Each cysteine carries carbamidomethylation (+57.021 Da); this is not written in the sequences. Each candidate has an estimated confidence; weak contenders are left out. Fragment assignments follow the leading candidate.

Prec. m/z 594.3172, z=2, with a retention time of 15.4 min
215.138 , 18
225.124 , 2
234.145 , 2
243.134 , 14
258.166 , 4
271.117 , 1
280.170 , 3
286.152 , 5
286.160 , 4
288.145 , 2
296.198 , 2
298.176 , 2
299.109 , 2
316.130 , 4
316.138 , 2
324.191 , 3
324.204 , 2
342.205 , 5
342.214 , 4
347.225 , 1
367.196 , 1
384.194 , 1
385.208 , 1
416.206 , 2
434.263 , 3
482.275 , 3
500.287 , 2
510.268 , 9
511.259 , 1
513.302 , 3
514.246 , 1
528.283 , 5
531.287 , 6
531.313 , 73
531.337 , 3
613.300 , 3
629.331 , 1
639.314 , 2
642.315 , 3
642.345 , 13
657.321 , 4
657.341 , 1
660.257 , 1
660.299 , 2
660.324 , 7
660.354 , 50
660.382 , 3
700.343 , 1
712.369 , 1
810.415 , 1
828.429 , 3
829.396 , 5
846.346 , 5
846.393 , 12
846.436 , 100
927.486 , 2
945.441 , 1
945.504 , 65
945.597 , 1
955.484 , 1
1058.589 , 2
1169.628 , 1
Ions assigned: 234.145 y2 +SK, 347.225 y3 +I, 434.263 y4 +S, 531.313 y5 +P, 660.354 y6 +E, 846.436 y7 +W, 945.504 y8 +V, 1058.589 y9 +I, 243.134 b2 +EI, 342.205 b3 +V, 528.283 b4 +W, 657.321 b5 +E, 513.302 y5-H2O, 642.345 y6-H2O, 828.429 y7-H2O, 829.396 y7-NH3, 927.486 y8-H2O, 225.124 b2-H2O, 324.191 b3-H2O, 510.268 b4-H2O, 639.314 b5-H2O, 215.138 a2, 500.287 a4, 629.331 a5, 298.176 int. PSI, 316.130 int. WE, 385.208 int. PSIS
Call: EIVWEPSISK (confident, 99%)
Mods: none | Elemental formula: C55H86N12O17 | Share of listed intensity explained: 80% | Protein's organism: Oryza sativa | Observed mass: 1186.620 Da

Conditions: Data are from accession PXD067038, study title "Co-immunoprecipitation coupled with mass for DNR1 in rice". Origin (species): Oryza sativa. Recorded for this sample: strain: Zhonghua 11; genotype: pAct::DNR1-Flag transgenic; treatment: anti-Flag co-immunoprecipitation of DNR1-Flag; extract: anti-Flag immunoprecipitate, gel band. Proteins were cut into peptides with trypsin. These are CID spectra acquired on autoflex.